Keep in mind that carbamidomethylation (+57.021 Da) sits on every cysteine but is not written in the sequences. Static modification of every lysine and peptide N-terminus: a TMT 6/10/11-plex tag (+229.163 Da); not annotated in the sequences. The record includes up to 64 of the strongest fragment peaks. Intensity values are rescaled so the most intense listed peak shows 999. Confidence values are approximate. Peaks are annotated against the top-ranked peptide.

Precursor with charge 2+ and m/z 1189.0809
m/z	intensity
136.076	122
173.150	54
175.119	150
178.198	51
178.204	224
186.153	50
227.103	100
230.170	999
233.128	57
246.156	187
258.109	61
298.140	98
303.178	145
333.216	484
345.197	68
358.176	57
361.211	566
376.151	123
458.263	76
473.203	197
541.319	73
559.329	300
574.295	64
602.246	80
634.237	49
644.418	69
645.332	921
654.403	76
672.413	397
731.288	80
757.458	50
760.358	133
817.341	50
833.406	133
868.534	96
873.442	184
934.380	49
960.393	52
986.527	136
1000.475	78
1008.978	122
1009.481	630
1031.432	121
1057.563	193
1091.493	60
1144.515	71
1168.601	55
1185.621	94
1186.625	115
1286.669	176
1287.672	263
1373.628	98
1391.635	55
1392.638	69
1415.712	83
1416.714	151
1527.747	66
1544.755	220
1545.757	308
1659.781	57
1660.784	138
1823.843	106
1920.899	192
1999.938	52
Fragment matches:
| m/z | ion |
|---|---|
| 136.076 | imm Y |
| 175.119 | y1 |
| 230.170 | intact tag |
| 246.156 | y2 |
| 258.109 | int QE |
| 333.216 | a1 |
| 358.176 | y3-NH3 |
| 361.211 | b1 |
| 376.151 | int PYD |
| 458.263 | b2 |
| 473.203 | int PPYD |
| 574.295 | y5 |
| 602.246 | int PPYDE |
| 634.237 | int PYDEE |
| 645.332 | y6 |
| 731.288 | int PPYDEE |
| 760.358 | y7 |
| 833.406 | b5 |
| 873.442 | y8 |
| 986.527 | y9 |
| 1008.978 | y18(2+) |
| 1057.563 | y10 |
| 1091.493 | b7 |
| 1168.601 | y11-NH3 |
| 1185.621 | y11 |
| 1186.625 | y11 M+1 |
| 1286.669 | y12 |
| 1287.672 | y12 M+1 |
| 1373.628 | b10-H2O |
| 1391.635 | b10 |
| 1392.638 | b10 M+1 |
| 1415.712 | y13 |
| 1544.755 | y14 |
| 1545.757 | y14 M+1 |
| 1659.781 | y15 |
| 1999.938 | y18-NH3 |
Candidate sequences:
1. MPPYDEETQAIIDAAQEAR, probability 99%
PTMs: only the fixed ones
Elemental formula: C99[13C]4H162N25[15N]O36S
Explained intensity: 65%
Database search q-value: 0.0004
Protein match: Glucosidase 2 subunit beta (Prkcsh, O08795)
Protein positions: 349-367
Residues the ladder does not order: P3-Y4, A15-E17

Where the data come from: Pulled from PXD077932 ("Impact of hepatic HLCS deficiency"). Organism: Mus musculus. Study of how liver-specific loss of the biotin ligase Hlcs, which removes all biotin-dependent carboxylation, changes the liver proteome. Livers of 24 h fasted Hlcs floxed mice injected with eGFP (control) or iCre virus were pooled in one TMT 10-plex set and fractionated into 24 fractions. For digestion, trypsin was used. Instrument: Orbitrap Fusion Lumos (fragmentation by HCD).